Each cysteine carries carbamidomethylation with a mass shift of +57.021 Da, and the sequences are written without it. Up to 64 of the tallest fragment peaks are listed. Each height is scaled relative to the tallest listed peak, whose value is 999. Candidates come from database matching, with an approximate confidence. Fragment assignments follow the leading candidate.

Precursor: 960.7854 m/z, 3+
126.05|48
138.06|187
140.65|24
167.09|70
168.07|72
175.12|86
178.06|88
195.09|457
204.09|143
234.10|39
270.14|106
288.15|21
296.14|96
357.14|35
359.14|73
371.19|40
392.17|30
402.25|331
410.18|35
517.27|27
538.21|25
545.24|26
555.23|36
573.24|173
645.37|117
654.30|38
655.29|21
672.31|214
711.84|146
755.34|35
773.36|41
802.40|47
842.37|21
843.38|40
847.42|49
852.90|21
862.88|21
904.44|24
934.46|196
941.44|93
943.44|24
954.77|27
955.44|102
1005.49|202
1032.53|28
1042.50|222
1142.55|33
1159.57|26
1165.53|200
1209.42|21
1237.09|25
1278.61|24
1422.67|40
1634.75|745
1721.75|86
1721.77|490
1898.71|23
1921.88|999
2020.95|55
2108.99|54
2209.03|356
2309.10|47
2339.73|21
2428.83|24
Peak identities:
mz,ion
175.12,y1
402.25,y4
517.27,y5
645.37,y6
847.42,y8
934.46,y9
1005.49,y10
1165.53,y11
1278.61,y12
1422.67,y14
711.84,y14++
1634.75,y16
1721.77,y17
1921.88,y19
2020.95,y20
2209.03,y22
195.09,b2
296.14,b3
410.18,b4
573.24,b5
672.31,b6
773.36,b7
1159.57,b11
392.17,b4-H2O
555.23,b5-H2O
654.30,b6-H2O
655.29,b6-NH3
755.34,b7-H2O
842.37,b8-H2O
941.44,b9-H2O
1042.50,b10-H2O
1142.55,b11-NH3
167.09,a2
954.77,precursor-H2O+++
270.14,internal VTS-H2O
288.15,internal VTS
357.14,internal SPDG
First choice: GHTNYVTSVTVSPDGSLCASSDKDGVAR (confidence 99%)
Mods: only the fixed ones; Calculated mass: 2879.3356 Da; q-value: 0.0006; Source protein: Small ribosomal subunit protein RACK1 (P69103); Position in protein: 194-221

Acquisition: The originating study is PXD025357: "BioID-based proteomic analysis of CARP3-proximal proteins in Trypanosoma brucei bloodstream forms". Organism(s): Trypanosoma brucei. Proteins were proteolysed with trypsin. Note that the instrument was Q Exactive. Fragment m/z values are singly charged equivalents where a charge could be assigned, and as recorded otherwise.